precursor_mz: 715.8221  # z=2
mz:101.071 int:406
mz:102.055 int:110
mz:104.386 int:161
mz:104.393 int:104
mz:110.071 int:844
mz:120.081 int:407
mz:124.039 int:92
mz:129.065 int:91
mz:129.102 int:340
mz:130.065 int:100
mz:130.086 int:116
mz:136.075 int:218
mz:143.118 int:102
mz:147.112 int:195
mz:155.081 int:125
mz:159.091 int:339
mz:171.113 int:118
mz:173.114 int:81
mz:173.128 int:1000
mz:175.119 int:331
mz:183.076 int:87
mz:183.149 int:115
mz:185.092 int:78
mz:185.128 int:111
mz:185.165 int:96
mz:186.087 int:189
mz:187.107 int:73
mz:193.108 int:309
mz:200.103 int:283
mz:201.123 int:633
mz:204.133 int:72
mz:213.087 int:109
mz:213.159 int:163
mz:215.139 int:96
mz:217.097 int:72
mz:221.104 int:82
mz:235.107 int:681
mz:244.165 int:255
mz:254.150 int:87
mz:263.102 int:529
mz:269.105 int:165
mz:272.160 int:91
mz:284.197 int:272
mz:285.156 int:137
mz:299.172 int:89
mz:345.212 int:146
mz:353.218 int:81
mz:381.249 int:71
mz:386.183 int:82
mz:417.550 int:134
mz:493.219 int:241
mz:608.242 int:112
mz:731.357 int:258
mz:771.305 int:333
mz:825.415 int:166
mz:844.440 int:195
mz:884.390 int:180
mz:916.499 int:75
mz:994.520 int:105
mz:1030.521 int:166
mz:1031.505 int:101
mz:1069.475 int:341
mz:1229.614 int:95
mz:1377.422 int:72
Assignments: Imm-Q (101.071), Imm-F (120.081), Imm-Y (136.075), y1 (175.119), a2 (235.107), b2 (263.102), int VGQ (285.156), int GQI (299.172), y4 (493.219), y5 (608.242), y6 (771.305), y7 (884.390), y9 (1069.475)
Top hit: DFVGQIYDTGC[+57.0215]R 99%
Molecular formula: C61H91N17O21S
Error: +0.0 ppm
Backbone bonds with an ion: 7 of 11
Order not fixed by the main ion series: D1-F2, G4-Q5, T9-C11
Likely also present: TVAQWIEEQTPK [z=2] - y1 (147.112), b2 (201.123), y2 (244.165), b3 (272.160), y3 (345.212), y6 (731.357), y7 (844.440), y8 (1030.521), y10 (1229.614)

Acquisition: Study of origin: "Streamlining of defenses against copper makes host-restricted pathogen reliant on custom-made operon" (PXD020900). In terms of species, the sample is from Bordetella bronchiseptica. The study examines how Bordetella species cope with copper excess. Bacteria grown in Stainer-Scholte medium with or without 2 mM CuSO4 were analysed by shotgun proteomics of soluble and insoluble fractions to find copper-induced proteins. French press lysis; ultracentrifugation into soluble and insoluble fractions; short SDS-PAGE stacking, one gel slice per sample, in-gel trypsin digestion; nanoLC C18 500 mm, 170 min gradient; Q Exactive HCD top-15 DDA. Sample details: material: cells; medium: Stainer-Scholte medium. Proteins were subjected to digestion with trypsin. MS/MS acquired on Q Exactive.